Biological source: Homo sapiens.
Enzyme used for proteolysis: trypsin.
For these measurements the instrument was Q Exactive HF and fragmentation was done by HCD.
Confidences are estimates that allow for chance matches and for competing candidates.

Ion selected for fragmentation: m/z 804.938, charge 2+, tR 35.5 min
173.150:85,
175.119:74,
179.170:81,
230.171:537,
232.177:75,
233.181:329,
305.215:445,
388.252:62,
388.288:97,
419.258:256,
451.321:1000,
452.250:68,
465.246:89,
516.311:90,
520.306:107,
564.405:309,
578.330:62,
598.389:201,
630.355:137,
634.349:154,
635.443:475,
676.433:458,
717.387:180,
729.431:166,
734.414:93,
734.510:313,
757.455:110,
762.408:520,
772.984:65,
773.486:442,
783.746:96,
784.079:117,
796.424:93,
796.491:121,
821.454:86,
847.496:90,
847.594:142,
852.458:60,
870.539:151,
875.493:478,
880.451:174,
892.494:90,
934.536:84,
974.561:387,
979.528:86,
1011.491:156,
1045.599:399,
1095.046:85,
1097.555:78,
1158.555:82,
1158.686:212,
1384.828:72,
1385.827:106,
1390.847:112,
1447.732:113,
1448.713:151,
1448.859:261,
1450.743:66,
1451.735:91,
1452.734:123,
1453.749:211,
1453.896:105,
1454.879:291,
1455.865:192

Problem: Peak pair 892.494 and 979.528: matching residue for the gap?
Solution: The gap is 87.034, which matches serine (S), residue mass 87.032.

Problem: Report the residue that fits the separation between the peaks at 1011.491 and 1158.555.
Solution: Taking the difference yields 147.064, in agreement with phenylalanine (F), residue mass 147.068.

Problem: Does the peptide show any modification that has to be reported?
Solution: Yes. Reportable: a TMTpro tag on the N-terminus and a TMTpro tag on K8.

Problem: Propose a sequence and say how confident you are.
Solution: [TMTpro]-PNNSYMFK[TMTpro] (near certain)

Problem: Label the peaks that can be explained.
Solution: 451.321 [y1], 305.215 [tag ion], 598.389 [y2], 717.387 [b4], 880.451 [b5], 729.431 [y3], 1011.491 [b6], 630.355 [b3], 796.424 [precursor-NH3²⁺], 892.494 [y4], 516.311 [b2], 979.528 [y5], 1158.555 [b7], 852.458 [a5]

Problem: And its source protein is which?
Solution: Glucocorticoid-induced transcript 1 protein (GLCCI1, Q86VQ1), residues 409 to 416; number of other genes with the same peptide: 1.

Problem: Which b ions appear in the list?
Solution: b2, b3, b4, b5, b6 and b7.

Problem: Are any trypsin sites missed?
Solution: No site was missed.